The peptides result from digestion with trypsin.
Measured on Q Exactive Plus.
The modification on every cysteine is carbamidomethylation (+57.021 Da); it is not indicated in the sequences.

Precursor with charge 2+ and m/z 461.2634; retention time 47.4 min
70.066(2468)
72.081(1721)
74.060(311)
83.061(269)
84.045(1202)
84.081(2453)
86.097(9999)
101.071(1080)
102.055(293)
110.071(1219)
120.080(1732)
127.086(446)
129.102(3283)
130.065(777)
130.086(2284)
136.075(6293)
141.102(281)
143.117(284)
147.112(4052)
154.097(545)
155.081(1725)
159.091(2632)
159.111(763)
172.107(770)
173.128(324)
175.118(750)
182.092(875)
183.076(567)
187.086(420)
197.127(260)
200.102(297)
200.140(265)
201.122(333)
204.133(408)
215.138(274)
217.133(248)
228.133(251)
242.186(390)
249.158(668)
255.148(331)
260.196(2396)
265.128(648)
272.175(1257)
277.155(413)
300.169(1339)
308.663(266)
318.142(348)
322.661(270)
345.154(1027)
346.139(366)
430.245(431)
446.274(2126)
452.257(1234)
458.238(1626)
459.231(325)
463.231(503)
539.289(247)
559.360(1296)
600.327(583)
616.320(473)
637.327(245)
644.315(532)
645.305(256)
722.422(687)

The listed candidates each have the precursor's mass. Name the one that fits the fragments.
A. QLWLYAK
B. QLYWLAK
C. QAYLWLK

C, which is QAYLWLK. For the b and y ions, the match counts are 1 for A, 1 for B and 6 for C.

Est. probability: 99%
Labelled peaks: {"y(1) +K": 147.112, "y(2) +L": 260.196, "y(3) +W": 446.274, "y(4) +L": 559.360, "y(5) +Y": 722.422, "b(2) +QA": 200.102, "y(1)-H2O": 129.102, "y(1)-NH3": 130.086, "y(2)-H2O": 242.186, "b(2)-H2O": 182.092, "b(2)-NH3": 183.076, "b(3)-H2O": 345.154, "b(3)-NH3": 346.139, "b(4)-H2O": 458.238, "b(5)-H2O": 644.315, "b(5)-NH3": 645.305, "a(1)": 101.071, "a(2)": 172.107, "precursor-H2O 2+": 452.257, "internal YL-CO": 249.158, "internal LW-CO": 272.175, "internal YL": 277.155, "internal LW": 300.169, "internal YLW": 463.231, "Imm-Q-NH3": 84.045, "Imm-K-NH3": 84.081, "Imm-L/I": 86.097, "Imm-Y": 136.075, "Imm-W": 159.091}